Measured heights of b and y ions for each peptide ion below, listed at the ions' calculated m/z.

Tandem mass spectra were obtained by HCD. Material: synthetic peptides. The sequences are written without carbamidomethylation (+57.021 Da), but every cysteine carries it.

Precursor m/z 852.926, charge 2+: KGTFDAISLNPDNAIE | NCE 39
148.0604	53	y1
186.1237	14	b2
261.1445	49	y2
287.1714	18	b3
410.7136	6	b8^2
434.2398	30	b4
549.2667	64	b5
620.3038	65	b6
658.3043	12	y6
722.8570	15	b14^2
733.3879	100	b7
820.4199	63	b8
933.5040	57	b9
1047.5470	95	b10
1259.6266	13	b12

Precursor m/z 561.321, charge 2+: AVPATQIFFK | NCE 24
147.1128	1	y1
171.1128	4	b2
268.1656	1	b3
294.1812	1	y2
339.2027	1	b4
392.2236	1	y6^2
427.7422	1	y7^2
440.2504	1	b5
441.2496	1	y3
476.2686	100	y8^2
525.8027	1	y9^2
554.3337	1	y4
681.3930	1	b7
682.3923	1	y5
783.4399	3	y6
854.4771	2	y7
951.5298	11	y8
975.5298	1	b9

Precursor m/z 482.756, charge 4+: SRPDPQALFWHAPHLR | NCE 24
175.1190	3	y1
213.1346	1	y3^2
228.6137	2	b4^2
244.1404	7	b2
244.1418	7	y6^3
261.6610	1	y4^2
277.1401	10	b5^2
288.2030	1	y2
297.1795	1	y5^2
306.1682	2	y7^3
341.1694	35	b6^2
355.1910	8	y8^3
365.7090	14	y6^2
376.6879	29	b7^2
392.8857	17	y9^3
416.5647	9	y10^3
433.2299	9	b8^2
445.8913	1	b11^3
456.2201	62	b4
458.7487	26	y7^2
459.2509	15	y11^3
491.6018	27	y12^3
506.7642	2	b9^2
522.3147	18	y4
532.2828	74	y8^2
553.2729	7	b5
562.2950	4	y14^3
588.8249	65	y9^2
593.3518	23	y5
614.3288	1	y15^3
624.3434	100	y10^2
668.3333	1	b11^2
681.3315	17	b6
688.3727	6	y11^2
730.4107	8	y6
736.8991	1	y12^2
752.3686	20	b7
752.3782	20	b13^2
794.4126	1	y13^2
865.4526	3	b8
916.4901	2	y7

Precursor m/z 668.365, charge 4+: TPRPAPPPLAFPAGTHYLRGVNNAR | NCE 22
262.1530	1	b5^2
310.6794	13	b6^2
355.2088	1	b3
359.2057	14	b7^2
393.7201	1	y7^2
407.7321	14	b8^2
464.2742	17	b9^2
499.7927	40	b10^2
509.2709	39	y14^3
523.2987	8	b5
558.2938	17	y15^3
573.3269	28	b11^2
581.9728	4	y16^3
600.3232	1	y10^2
620.3515	3	b6
621.8533	2	b12^2
650.8471	1	y11^2
652.0184	1	y18^3
657.3719	3	b13^2
679.3578	5	y12^2
684.3693	3	y19^3
714.8763	6	y13^2
716.7202	4	y20^3
763.4028	100	y14^2
836.9370	18	y15^2
872.4555	16	y16^2
927.5411	3	b9
928.9976	4	y17^2
977.5239	10	y18^2
998.5782	9	b10
1026.0503	2	y19^2
1145.6466	7	b11

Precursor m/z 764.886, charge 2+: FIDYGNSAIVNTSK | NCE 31
147.1128	39	y1
234.1448	18	y2
261.1598	50	b2
335.1925	15	y3
376.1867	75	b3
449.2354	49	y4
548.3038	57	y5
661.3879	30	y6
819.4570	32	y8
933.5000	22	y9
990.5214	78	y10
1153.5848	48	y11
1268.6117	100	y12

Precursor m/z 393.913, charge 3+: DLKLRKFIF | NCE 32
166.0863	100	y1
229.1183	7	b2
279.1703	6	y2
355.7210	2	y5^2
377.7503	3	b6^2
412.2631	10	y6^2
451.2845	23	b7^2
470.2973	3	b4
476.3105	52	y7^2
507.8266	15	b8^2
532.8526	11	y8^2
626.3984	3	b5
710.4348	5	y5
754.4934	7	b6
823.5189	9	y6
901.5618	9	b7

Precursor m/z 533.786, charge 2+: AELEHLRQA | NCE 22
201.0870	43	b2
218.1135	12	y2
312.6824	13	y5^2
314.1711	14	b3
374.2146	36	y3
377.2037	12	y6^2
425.2325	9	b7^2
433.7458	100	y7^2
443.2137	16	b4
487.2987	36	y4
489.2618	38	b8^2
498.2671	27	y8^2
580.2725	22	b5
624.3576	58	y5
693.3566	32	b6
753.4002	33	y6
849.4577	18	b7
866.4843	28	y7

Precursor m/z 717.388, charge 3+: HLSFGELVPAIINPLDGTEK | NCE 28
147.1128	7	y1
251.1503	4	b2
380.1978	5	y7^2
392.7030	8	b7^2
434.2245	5	y4
442.2372	14	b8^2
490.7636	5	b9^2
526.2822	4	b10^2
549.2515	2	y5
582.8242	3	b11^2
634.3483	100	y12^2
671.3148	25	b6
683.8824	3	y13^2
759.3883	37	y7
784.3988	54	b7
873.4312	38	y8
883.4672	76	b8
986.5153	26	y9
1051.5571	12	b10
1099.5994	11	y10
1164.6411	11	b11
1170.6365	5	y11
1267.6892	46	y12

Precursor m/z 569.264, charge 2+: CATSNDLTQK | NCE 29
147.1128	13	y1
232.0750	57	b2
275.1714	11	y2
333.1227	24	b3
376.2191	24	y3
489.3031	14	y4
604.3301	9	y5
718.3730	17	y6
805.4050	45	y7
906.4527	100	y8
977.4898	18	y9